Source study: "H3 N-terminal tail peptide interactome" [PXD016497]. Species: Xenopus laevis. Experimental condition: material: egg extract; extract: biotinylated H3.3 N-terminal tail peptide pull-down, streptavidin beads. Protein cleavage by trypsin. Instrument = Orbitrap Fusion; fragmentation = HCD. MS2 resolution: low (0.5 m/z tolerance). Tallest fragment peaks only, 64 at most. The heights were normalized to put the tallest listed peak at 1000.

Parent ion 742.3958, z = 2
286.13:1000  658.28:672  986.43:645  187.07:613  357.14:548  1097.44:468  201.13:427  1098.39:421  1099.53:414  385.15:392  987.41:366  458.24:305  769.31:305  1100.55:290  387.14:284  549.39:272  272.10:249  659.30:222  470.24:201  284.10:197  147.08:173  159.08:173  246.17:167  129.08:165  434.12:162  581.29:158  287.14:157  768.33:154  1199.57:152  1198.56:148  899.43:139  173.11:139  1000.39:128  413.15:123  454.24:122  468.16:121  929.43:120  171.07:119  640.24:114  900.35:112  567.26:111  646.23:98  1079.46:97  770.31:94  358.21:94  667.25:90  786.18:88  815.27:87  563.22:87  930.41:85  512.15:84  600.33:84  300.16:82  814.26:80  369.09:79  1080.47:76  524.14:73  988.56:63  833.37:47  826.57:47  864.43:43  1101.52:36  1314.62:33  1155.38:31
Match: LGDVISIQPCPDVK - almost certain
Modifications: none
Elemental formula: C65H110N16O21S
Share of listed intensity explained: 53%
Precursor neutral mass: 1482.777 Da
Residues whose order the peaks leave open: L1-G2, I7-Q8, P9-C10, P11-D12
Fragment matches: 129.08 is y1-H2O; 147.08 is y1; 171.07 is b2; 246.17 is y2; 286.13 is b3; 357.14 is a4; 385.15 is b4; 458.24 is y4; 470.24 is a5; 567.26 is b6-H2O; 640.24 is y6-H2O; 658.28 is y6; 659.30 is y6 M+1; 768.33 is y7-H2O; 769.31 is y7-NH3; 770.31 is y7-NH3 M+1; 826.57 is b8; 899.43 is y8; 986.43 is y9; 987.41 is y9 M+1; 1099.53 is y10; 1100.55 is y10 M+1; 1198.56 is y11